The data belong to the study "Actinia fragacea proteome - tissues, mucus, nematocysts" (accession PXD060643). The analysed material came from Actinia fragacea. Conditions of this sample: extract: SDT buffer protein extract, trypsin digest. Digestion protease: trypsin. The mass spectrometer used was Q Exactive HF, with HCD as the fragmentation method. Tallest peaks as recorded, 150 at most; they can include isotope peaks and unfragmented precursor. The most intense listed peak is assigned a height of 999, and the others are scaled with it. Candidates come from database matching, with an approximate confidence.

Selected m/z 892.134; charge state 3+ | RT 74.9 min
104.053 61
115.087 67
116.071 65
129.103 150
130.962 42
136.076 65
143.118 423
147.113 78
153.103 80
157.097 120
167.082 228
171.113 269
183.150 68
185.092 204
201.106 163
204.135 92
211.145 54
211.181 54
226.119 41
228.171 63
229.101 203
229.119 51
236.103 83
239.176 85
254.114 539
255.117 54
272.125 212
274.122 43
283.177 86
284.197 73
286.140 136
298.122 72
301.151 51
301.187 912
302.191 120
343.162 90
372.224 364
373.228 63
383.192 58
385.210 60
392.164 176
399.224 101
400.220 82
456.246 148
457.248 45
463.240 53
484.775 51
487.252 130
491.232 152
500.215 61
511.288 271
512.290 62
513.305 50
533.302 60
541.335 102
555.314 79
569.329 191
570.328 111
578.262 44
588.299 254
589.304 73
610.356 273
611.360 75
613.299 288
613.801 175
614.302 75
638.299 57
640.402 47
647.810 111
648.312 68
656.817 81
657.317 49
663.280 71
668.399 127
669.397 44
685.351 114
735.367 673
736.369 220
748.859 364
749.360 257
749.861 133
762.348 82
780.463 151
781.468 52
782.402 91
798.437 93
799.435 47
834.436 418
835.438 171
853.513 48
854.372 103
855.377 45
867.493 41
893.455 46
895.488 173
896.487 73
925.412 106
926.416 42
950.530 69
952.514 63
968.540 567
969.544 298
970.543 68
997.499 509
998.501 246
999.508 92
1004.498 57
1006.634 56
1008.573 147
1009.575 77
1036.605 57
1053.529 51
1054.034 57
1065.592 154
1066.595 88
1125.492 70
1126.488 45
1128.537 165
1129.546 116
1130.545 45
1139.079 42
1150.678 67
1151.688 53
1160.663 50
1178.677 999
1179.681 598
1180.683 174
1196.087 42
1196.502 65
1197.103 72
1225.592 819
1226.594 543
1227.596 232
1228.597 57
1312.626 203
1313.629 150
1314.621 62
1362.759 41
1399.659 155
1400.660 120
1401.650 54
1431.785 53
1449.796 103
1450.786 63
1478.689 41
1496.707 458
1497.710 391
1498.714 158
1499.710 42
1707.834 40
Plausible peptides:
#1 GIIDGIVKGN(deam)PLPSSPMYVFTDAPGK (confidence 0.99)
Modifications: deamidation on N10
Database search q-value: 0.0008
Source protein: Hemicentin-1-like (LOC116297261, A0A6P8I0R0)
Ion assignments: 104.053 = M immonium, 129.103 = y1-H2O, 136.076 = Y immonium, 143.118 = a2, 147.113 = y1, 153.103 = b2-H2O, 157.097 = PS-CO internal, 167.082 = PS-H2O internal, 171.113 = b2, 183.150 = PL-CO internal, 185.092 = PS internal, 201.106 = PM-CO internal, 204.135 = y2, 211.145 = PL internal, 226.119 = APG internal, 228.171 = VK internal, 229.101 = PM internal, 229.119 = ID internal, 254.114 = PSS-H2O internal, 255.117 = PSS-H2O internal M+1, 272.125 = PSS internal, 283.177 = y3-H2O, 284.197 = b3, 286.140 = y6-NH3^2, 301.151 = KGN(deam) internal, 301.187 = y3, 302.191 = y3 M+1, 372.224 = y4, 373.228 = y4 M+1, 383.192 = GN(deam)PL internal, 385.210 = DGIV internal, 392.164 = PMY internal, 399.224 = b4, 400.220 = VKGN(deam) internal, 456.246 = b5, 457.248 = b5 M+1, 484.775 = b10^2, 487.252 = y5, 491.232 = PMYV internal, 500.215 = PSSPM internal, 533.302 = b11^2, 541.335 = a6, 569.329 = b6, 570.328 = b6 M+1, 588.299 = y6, 589.304 = y6 M+1, 613.299 = y11^2, 613.801 = y11^2 M+1, 614.302 = y11^2 M+2, 638.299 = PMYVF internal, 640.402 = a7, 647.810 = y12-H2O^2, 648.312 = y12-H2O^2 M+1, 656.817 = y12^2, 657.317 = y12^2 M+1, 663.280 = PSSPMY internal, 668.399 = b7, 669.397 = b7 M+1, 735.367 = y7, 736.369 = y7 M+1, 748.859 = y14^2, 749.360 = y14^2 M+1, 749.861 = y14^2 M+2, 834.436 = y8, 835.438 = y8 M+1, 853.513 = b9, 950.530 = b10-H2O, 968.540 = b10, 969.544 = b10 M+1, 970.543 = b10 M+2, 997.499 = y9, 998.501 = y9 M+1, 999.508 = y9 M+2, 1053.529 = y20^2, 1054.034 = y20^2 M+1, 1065.592 = b11, 1066.595 = b11 M+1, 1128.537 = y10, 1129.546 = y10 M+1, 1130.545 = y10 M+2, 1150.678 = a12, 1151.688 = a12 M+1, 1160.663 = b12-H2O, 1178.677 = b12, 1179.681 = b12 M+1, 1180.683 = b12 M+2, 1225.592 = y11, 1226.594 = y11 M+1, 1227.596 = y11 M+2, 1228.597 = y11 M+3, 1312.626 = y12, 1313.629 = y12 M+1, 1314.621 = y12 M+2, 1362.759 = b14, 1399.659 = y13, 1400.660 = y13 M+1, 1431.785 = b15-H2O, 1449.796 = b15, 1478.689 = y14-H2O, 1496.707 = y14, 1497.710 = y14 M+1, 1498.714 = y14 M+2, 1499.710 = y14 M+3